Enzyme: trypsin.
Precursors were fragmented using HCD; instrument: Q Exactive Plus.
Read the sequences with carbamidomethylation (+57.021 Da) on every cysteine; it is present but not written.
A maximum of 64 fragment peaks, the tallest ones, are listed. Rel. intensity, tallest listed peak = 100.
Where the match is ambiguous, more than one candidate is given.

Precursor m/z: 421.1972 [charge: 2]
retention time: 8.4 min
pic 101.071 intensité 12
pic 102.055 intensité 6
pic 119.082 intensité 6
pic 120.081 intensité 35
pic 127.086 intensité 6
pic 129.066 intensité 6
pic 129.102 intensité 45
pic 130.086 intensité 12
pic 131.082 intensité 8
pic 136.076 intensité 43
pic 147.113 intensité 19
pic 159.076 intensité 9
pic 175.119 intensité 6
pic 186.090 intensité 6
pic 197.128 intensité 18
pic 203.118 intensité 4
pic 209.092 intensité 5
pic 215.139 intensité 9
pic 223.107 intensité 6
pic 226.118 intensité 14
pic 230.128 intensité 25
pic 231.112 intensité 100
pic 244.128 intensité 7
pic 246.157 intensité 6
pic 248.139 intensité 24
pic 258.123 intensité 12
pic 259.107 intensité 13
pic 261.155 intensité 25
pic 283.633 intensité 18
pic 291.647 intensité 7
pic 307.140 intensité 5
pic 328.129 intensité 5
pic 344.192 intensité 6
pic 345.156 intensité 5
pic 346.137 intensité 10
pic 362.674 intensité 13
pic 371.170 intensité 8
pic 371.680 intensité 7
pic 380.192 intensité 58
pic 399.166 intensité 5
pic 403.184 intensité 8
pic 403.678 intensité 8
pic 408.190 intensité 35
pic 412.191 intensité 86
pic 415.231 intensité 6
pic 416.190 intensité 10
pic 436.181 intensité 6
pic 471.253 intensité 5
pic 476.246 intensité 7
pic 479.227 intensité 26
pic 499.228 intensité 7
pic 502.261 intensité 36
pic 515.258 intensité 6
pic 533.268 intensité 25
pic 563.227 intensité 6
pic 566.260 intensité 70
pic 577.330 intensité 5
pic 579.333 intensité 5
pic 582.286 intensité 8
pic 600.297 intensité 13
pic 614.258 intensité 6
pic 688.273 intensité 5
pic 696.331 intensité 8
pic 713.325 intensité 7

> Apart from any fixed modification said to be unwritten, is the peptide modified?
The answer is yes: oxidation on M5.

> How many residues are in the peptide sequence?
A total of 7 residues.

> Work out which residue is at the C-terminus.
K, that is, lysine.

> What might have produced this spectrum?
QFSAM(+15.99)NK, firm

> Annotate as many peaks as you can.
147.113 → y1
261.155 → y2
408.190 → y3
479.227 → y4
566.260 → y5
283.633 → y5^2
713.325 → y6
129.102 → y1-H2O
130.086 → y1-NH3
244.128 → y2-NH3
344.192 → y3-CH4SO
415.231 → y4-CH4SO
502.261 → y5-CH4SO
258.123 → b2-H2O
259.107 → b2-NH3
345.156 → b3-H2O
346.137 → b3-NH3
416.190 → b4-H2O
563.227 → b5-H2O
101.071 → a1
248.139 → a2
412.191 → p-H2O^2
131.082 → internal SA-CO
159.076 → internal SA
120.081 → immonium F

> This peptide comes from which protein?
non-specific serine/threonine protein kinase (AXG93_3960s1100, A0A176VIS6), residues 444 to 450 (not unique: other genes encoding it, 2).

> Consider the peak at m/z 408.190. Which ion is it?
m/z 408.190 is due to y3, that is, the last 3 residues (MNK), charge 1+.